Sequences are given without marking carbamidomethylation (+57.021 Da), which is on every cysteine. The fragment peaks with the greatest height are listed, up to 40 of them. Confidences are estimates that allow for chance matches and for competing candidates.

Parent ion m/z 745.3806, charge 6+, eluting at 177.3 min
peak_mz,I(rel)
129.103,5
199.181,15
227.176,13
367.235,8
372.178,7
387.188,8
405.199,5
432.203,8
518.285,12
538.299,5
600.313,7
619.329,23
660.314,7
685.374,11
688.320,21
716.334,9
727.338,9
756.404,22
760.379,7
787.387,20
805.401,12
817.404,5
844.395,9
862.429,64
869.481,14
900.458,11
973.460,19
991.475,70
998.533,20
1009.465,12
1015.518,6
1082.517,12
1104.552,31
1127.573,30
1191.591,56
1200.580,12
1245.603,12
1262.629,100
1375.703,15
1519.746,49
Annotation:
* 538.299 = y4
* 685.374 = y5 +F
* 756.404 = y6 +A
* 869.481 = y7 +I
* 998.533 = y8 +E
* 1127.573 = y9 +E
* 1519.746 = y13
* 760.379 = y13++
* 1082.517 = y19++
* 688.320 = b6
* 787.387 = b7 +V
* 900.458 = b8 +L
* 600.313 = b11++ +LEG
* 372.178 = int(EEI)
Best hit: ALNDHHVLLEGALLKPNMVTHGSDCPKPASHEEIAFYTVR
Estimated confidence: 90%
Chemical formula: C197H308N56O59S2 | Monoisotopic mass: 4466.2264 Da | Precursor mass error: +3.0 ppm | Explained intensity: 30% | Bonds covered: 12 of 39 | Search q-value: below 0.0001 | Protein: Fructose-bisphosphate aldolase 1 (ald-1, Q8I8I2) | Measured neutral mass: 4466.240 Da | Order taken from the database: A1-H6, L9-G11, A12-H21, G22-K27, P28-H31, Y37-R40

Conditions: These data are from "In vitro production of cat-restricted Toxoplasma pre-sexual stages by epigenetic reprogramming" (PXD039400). The study covers Homo sapiens and Toxoplasma gondii RH. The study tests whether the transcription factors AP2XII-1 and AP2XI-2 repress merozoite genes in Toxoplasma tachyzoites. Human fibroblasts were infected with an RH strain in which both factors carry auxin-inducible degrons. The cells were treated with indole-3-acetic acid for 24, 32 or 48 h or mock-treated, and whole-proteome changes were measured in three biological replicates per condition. Conditions of this sample: strain: RH AP2XII-1 mAID / AP2XI-2 mAID; material: infected human foreskin fibroblast cells; genotype: AP2XII-1 and AP2XI-2 conditional double knockdown (auxin-inducible degron); treatment: indole-3-acetic acid (AP2 depletion); time: 48 h; medium: DMEM with 10% fetal bovine serum. Proteins were subjected to digestion with trypsin. Analysis was carried out on Q Exactive HF.